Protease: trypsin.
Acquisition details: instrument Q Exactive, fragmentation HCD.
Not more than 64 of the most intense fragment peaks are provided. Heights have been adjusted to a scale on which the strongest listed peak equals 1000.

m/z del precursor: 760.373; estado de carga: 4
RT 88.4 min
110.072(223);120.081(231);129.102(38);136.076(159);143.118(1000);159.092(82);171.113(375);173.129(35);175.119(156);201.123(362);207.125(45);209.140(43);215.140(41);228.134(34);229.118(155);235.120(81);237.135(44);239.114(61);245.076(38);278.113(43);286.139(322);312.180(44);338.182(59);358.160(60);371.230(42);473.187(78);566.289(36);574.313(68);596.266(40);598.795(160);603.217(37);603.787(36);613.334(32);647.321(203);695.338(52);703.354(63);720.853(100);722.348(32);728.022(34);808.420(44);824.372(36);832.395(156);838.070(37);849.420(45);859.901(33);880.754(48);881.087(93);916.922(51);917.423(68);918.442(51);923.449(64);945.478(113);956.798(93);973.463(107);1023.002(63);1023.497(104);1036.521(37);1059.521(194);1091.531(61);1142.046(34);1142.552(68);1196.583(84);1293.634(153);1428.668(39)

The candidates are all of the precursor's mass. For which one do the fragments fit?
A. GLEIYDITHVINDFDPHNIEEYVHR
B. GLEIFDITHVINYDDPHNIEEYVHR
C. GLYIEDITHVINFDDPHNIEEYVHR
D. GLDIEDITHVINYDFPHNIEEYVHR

Select D (GLDIEDITHVINYDFPHNIEEYVHR). b and y ions matched in the spectrum: 14 for A, 14 for B, 14 for C and 25 for D.

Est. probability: 99%
Peak labels: 175.12: y1+, 312.18: y2+, 574.31: y4+, 703.35: y5+, 235.12: y5+++, 832.40: y6+, 945.48: y7+, 1059.52: y8+, 1196.58: y9+, 598.80: y9++, 1293.63: y10+, 647.32: y10++, 720.85: y11++, 859.90: y13++, 916.92: y14++, 973.46: y15++, 1023.00: y16++, 1091.53: y17++, 728.02: y17+++, 1142.05: y18++, 880.75: y21+++, 918.44: y22+++, 956.80: y23+++, 171.11: b2+, 286.14: b3+, 143.12: a2+, 201.12: int LD-CO, 209.14: int HV-CO, 215.14: int IT, 228.13: int IN, 229.12: int LD, 237.14: int HV, 239.11: int TH, 245.08: int ED, 278.11: int NY, 338.18: int THV, 358.16: int DIE, 473.19: int DIED, 110.07: Imm-H, 120.08: Imm-F, 136.08: Imm-Y, 881.09: y21+++ isotope, 917.42: y14++ isotope, 1023.50: y16++ isotope, 1142.55: y18++ isotope